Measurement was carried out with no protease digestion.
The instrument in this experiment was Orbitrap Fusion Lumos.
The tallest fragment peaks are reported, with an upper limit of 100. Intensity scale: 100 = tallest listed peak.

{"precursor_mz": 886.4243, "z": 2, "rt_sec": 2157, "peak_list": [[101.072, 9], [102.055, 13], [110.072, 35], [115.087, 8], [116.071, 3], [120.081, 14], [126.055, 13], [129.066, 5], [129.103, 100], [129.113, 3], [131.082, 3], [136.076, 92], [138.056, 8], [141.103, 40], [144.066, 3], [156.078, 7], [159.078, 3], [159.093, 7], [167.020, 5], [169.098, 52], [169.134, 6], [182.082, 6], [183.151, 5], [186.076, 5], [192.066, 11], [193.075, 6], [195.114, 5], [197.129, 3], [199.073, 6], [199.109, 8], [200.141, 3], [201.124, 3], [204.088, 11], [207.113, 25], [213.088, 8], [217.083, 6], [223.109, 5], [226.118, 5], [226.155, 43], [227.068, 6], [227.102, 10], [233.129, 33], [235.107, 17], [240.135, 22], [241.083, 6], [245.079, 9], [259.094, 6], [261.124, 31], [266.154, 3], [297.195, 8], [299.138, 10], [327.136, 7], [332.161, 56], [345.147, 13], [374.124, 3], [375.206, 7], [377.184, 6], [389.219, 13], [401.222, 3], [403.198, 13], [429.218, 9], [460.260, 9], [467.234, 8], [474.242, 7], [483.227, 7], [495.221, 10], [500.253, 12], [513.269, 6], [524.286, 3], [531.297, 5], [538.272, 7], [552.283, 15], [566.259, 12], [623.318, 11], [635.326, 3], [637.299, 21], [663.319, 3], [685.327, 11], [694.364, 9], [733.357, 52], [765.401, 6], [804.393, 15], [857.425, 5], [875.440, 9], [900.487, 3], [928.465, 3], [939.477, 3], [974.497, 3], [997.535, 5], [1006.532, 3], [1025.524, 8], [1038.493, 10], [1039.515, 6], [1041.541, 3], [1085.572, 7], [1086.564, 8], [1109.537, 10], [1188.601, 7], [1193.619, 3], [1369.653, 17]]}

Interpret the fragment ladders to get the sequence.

Precursor m/z = 886.4243, charge = 2+, neutral mass = 1770.834 Da.

The y ions, taken from the C-terminus, build up from water plus a proton (19.018):
y1 182.082: +163.064 = Y
y2 345.147: +163.065 = Y
y? 733.357: +388.210 = a gap (residues unknown)
y? 804.393: +71.036 = A
y? 875.440: +71.047 = A
y? 1038.493: +163.053 = Y
y? 1109.537: +71.044 = A
y? 1369.653: +260.116 = a gap that could be L/I + M(+15.99), or P + Y
Step from the last y ion to MH+: 402.19 = a gap (residues unknown)

From a start of one proton (1.007), the b ions read from the N-terminal end:
b2 235.107: +234.100 = a gap that could be A + Y, or F + S, or H + P
b3 332.161: +97.054 = P
b4 403.198: +71.037 = A
b5 500.253: +97.055 = P
b6 663.319: +163.066 = Y

Combined: {234.100}PAPYAYAA{388.210}YY. These steps give only the mass of each gap.

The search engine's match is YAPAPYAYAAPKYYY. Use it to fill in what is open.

- YA: calculated 234.100, observed 234.100
- PKY: calculated 388.211, observed 388.210
Whole peptide: calculated 1770.829 Da, measured 1770.834.

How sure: very high
Fragment ions:
mz,ion
136.076,imm(Y)
182.082,y1
207.113,a2
235.107,b2
240.135,int. APA
297.195,int. APK
327.136,y2-H2O
332.161,b3
345.147,y2
375.206,a4
377.184,int. AYAA
389.219,int. PKY
403.198,b4
429.218,int. PAPY
460.260,int. APKY
500.253,b5
552.283,int. PKYY
566.259,int. PYAYA
637.299,int. PYAYAA
663.319,b6
685.327,y11++
733.357,y5
804.393,y6
875.440,y7
1038.493,y8
1109.537,y9
1369.653,y11